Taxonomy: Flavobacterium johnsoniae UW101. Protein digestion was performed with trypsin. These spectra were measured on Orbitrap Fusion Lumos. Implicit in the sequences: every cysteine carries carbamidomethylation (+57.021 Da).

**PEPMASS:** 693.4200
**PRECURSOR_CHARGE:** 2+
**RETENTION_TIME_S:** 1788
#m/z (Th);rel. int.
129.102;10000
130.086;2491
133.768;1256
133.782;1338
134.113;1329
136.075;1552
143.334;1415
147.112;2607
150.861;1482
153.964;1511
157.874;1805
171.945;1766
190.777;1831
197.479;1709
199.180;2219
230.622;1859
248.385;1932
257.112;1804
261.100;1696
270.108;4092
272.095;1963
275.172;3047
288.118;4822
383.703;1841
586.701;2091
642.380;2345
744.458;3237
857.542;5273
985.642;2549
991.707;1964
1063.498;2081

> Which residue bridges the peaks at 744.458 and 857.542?
A difference of 113.084 is observed; it matches leucine or isoleucine (L/I), residue mass 113.084.

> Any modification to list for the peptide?
Negative.

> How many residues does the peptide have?
13 residues long.

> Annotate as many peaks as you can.
129.102 (y1-H2O) | 130.086 (y1-NH3) | 147.112 (y1) | 270.108 (b3-H2O) | 275.172 (y3) | 288.118 (b3) | 642.380 (b6) | 744.458 (y7) | 857.542 (y8) | 985.642 (y9)

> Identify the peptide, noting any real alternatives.
1. ATDIKLIIKDAGK - 99%

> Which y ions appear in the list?
y1, y3, y7, y8 and y9.

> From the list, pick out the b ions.
b3 and b6.

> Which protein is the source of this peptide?
DNA mismatch repair protein MutL (mutL, A5FNH2), residues 41 to 53.

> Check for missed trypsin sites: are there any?
n = 2; after K5 and K9.